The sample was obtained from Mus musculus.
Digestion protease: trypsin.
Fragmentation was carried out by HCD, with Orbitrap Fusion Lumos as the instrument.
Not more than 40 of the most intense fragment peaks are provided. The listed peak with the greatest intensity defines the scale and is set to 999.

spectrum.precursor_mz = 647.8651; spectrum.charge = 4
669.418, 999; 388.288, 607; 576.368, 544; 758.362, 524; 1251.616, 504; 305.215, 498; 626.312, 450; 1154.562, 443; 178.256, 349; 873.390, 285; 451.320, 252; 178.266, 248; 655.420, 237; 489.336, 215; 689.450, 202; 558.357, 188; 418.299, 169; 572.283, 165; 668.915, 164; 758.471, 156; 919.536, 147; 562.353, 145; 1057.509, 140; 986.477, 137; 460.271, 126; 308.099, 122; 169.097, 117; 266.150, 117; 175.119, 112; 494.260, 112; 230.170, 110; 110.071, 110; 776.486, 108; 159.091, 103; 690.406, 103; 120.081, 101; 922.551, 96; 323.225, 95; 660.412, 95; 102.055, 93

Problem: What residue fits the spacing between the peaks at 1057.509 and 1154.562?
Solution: The spacing of 97.053 matches proline (P), whose residue mass is 97.053.

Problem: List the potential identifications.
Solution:
#1 (+304.21)-LASLSEK(+304.21)PPAIDWAYYR	confident, 99%

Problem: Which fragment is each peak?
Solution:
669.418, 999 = b7++; 388.288, 607 = ?; 576.368, 544 = b3; 758.362, 524 = y5; 1251.616, 504 = y10; 305.215, 498 = tag ion; 626.312, 450 = y10++; 1154.562, 443 = y9; 178.256, 349 = ?; 873.390, 285 = y6; 451.320, 252 = ?; 178.266, 248 = ?; 655.420, 237 = ?; 489.336, 215 = b2; 689.450, 202 = b4; 558.357, 188 = b3-H2O; 418.299, 169 = b1; 572.283, 165 = y4; 668.915, 164 = ?; 758.471, 156 = b5-H2O; 919.536, 147 = ?; 562.353, 145 = int(EK(+304.21)); 1057.509, 140 = y8; 986.477, 137 = y7; 460.271, 126 = ?; 308.099, 122 = ?; 169.097, 117 = int(PA); 266.150, 117 = int(PPA); 175.119, 112 = y1; 494.260, 112 = int(PPAID); 230.170, 110 = ?; 110.071, 110 = ?; 776.486, 108 = b5; 159.091, 103 = imm(W); 690.406, 103 = ?; 120.081, 101 = ?; 922.551, 96 = ?; 323.225, 95 = ?; 660.412, 95 = b7-H2O++; 102.055, 93 = imm(E)

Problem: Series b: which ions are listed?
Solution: b1, b2, b3, b4, b5 and b7.

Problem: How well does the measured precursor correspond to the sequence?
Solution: Theoretical m/z = 647.8647, thus error = +0.7 ppm.

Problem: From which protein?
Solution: ATP synthase peripheral stalk subunit d, mitochondrial (Atp5pd, Q9DCX2), residues 42 to 58.